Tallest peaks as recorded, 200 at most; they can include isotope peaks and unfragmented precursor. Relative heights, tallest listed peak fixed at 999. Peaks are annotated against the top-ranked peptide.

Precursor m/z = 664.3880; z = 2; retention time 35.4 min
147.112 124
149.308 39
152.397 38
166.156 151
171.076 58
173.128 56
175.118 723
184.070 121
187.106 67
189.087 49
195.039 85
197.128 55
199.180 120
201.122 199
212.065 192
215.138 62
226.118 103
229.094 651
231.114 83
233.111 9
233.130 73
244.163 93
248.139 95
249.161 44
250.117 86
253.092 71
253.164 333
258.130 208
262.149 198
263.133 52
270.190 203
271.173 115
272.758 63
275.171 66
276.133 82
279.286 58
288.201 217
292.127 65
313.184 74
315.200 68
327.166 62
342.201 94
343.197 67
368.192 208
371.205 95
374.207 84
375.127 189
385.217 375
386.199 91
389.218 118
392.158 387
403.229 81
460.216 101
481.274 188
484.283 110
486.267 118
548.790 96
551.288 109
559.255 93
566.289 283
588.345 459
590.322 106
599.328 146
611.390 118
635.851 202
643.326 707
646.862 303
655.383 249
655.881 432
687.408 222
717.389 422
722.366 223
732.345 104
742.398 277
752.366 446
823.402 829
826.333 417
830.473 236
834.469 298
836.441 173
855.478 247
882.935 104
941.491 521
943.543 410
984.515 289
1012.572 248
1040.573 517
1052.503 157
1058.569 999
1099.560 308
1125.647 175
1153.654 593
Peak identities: y1+ +R 175.118, y2+ +L 288.201, y5+ +SNV 588.345, y6+ +E 717.389, y7+ +I 830.473, y8+ +L 943.543, y9+ +D 1058.569, b2+ +LR 270.190, b3+ +D 385.217, b5+ +LI 611.390, b8+ +ESN 941.491, b9+ +V 1040.573, b10+ +L 1153.654, y2-NH3+ 271.173, y4-NH3+ 484.283, y10-NH3++ 599.328, b2-NH3+ 253.164, b3-NH3+ 368.192, b4-NH3+ 481.274, a9+ 1012.572, p-H2O++ 655.383, p-NH3++ 655.881, internal DLI 342.201
Rank 1: LRDLIESNVLR (prob. 0.99)
Modified residues: none
Elemental formula: C57H102N18O18
Calculated mass: 1326.7619 Da
Error: -0.4 ppm
Bond coverage: 8 of 10
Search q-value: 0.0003
Precursor neutral mass: 1326.761 Da
Residues the ladder does not order: L1-R2, S7-N8

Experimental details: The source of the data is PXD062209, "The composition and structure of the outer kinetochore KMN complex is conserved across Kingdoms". In terms of species, the sample is from Arabidopsis thaliana. Experimental condition: material: cell suspension culture; extract: GSrhino affinity purification, on-bead digest. The digestion used trypsin. Recorded on Q Exactive.